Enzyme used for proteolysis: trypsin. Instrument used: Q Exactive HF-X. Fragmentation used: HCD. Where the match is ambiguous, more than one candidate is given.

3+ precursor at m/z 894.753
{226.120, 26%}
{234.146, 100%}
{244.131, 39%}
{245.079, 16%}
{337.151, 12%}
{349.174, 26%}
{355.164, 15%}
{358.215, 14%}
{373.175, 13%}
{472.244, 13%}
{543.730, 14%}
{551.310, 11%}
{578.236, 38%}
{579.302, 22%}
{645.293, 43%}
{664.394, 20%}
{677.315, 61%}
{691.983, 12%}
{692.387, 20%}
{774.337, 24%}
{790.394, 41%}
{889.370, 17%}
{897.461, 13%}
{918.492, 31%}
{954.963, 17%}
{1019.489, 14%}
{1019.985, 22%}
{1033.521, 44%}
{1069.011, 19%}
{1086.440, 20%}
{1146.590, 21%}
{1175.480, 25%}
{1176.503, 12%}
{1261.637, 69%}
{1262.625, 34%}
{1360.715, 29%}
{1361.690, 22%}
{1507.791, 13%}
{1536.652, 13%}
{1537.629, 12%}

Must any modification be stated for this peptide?
Yes, it bears acetylation on the N-terminus.

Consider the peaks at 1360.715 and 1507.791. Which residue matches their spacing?
gap=147.076; residue=phenylalanine (F); residue mass=147.068

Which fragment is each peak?
| m/z | ion |
|---|---|
| 234.15 | y2 |
| 244.13 | int. DK |
| 245.08 | int. ED |
| 349.17 | y3 |
| 355.16 | int. EDK-H2O |
| 373.18 | int. EDK |
| 472.24 | int. EDKV |
| 543.73 | b10-H2O^2 |
| 578.24 | y5 |
| 645.29 | b5 |
| 677.32 | y6 |
| 774.34 | b6 |
| 790.39 | y7 |
| 889.37 | b7 |
| 897.46 | y17^2 |
| 918.49 | y8 |
| 954.96 | y18^2 |
| 1019.49 | y19^2 |
| 1019.99 | y19^2+i |
| 1033.52 | y9 |
| 1069.01 | y20^2 |
| 1086.44 | b10-H2O |
| 1146.59 | y10 |
| 1175.48 | b11 |
| 1261.64 | y11 |
| 1360.72 | y12 |
| 1507.79 | y13 |
| 1536.65 | b14 |

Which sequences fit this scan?
[Acetyl]-MEDKVEDAGSAFVDLDKIVNDDSK
Confidence: very high